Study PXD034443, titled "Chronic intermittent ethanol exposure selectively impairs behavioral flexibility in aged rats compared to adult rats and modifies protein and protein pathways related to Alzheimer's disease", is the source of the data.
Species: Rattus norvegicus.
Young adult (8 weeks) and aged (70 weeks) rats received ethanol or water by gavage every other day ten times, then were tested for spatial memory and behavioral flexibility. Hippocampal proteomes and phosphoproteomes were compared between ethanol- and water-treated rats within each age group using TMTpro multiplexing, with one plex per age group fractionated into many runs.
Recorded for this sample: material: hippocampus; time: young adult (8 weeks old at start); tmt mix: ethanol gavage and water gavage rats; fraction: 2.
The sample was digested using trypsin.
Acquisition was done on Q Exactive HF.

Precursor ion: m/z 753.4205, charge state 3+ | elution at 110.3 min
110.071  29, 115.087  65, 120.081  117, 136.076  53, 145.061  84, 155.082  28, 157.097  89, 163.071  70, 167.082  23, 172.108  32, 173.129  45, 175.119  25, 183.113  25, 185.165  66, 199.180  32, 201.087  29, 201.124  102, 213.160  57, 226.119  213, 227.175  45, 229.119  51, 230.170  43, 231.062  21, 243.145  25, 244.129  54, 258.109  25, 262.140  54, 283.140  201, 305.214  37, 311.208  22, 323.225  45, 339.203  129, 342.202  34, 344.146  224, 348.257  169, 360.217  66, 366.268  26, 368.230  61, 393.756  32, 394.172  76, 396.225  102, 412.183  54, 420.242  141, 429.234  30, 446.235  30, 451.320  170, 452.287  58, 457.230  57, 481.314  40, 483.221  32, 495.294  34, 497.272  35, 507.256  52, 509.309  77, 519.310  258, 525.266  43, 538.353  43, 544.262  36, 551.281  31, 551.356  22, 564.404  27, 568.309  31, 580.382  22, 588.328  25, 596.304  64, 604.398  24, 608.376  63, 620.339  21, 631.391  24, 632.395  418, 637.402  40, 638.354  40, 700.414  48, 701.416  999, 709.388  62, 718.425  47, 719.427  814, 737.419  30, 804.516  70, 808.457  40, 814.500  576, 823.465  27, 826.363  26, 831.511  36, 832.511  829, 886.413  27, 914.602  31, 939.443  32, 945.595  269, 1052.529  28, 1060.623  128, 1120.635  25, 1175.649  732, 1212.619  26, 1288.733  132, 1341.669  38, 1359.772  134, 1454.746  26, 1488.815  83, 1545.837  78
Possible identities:
  (+304.21)-DVLSILDDIAEGPQILVGS 99%
Chemical formula: C94[13C]7H169N21[15N]2O34; Error: +0.8 ppm; Matched intensity: 77%; Bond coverage: 14 of 18; Observed mass: 2257.240 Da; Residues whose order the peaks leave open: P13-L16, G18-S19
Identified fragments:
y2-H2O	145.061
internal-GP	155.082
internal-VG	157.097
y2	163.071
internal-LS-CO	173.129
internal-LS-H2O	183.113
internal-VL-CO	185.165
internal-IL-CO	199.180
internal-AE	201.087
internal-LS	201.124
internal-VL	213.160
internal-PQ	226.119
internal-IL	227.175
internal-LD	229.119
internal-DD	231.062
y3-H2O	244.129
internal-AEG	258.109
y3	262.140
internal-GPQ	283.140
whole tag	305.214
internal-PQI	339.203
internal-ILD	342.202
internal-LDD	344.146
internal-GPQI	396.225
internal-EGPQ	412.183
b1	420.242
internal-SILD	429.234
internal-PQIL	452.287
internal-ILDD	457.230
b2	519.310
internal-PQILV	551.356
a3	604.398
internal-PQILVG	608.376
b3	632.395
b4-H2O	701.416
b4	719.427
a5	804.516
b5-H2O	814.500
b5	832.511
b6	945.595
b7	1060.623
b8	1175.649
b9	1288.733
b10	1359.772
b11	1488.815
b12	1545.837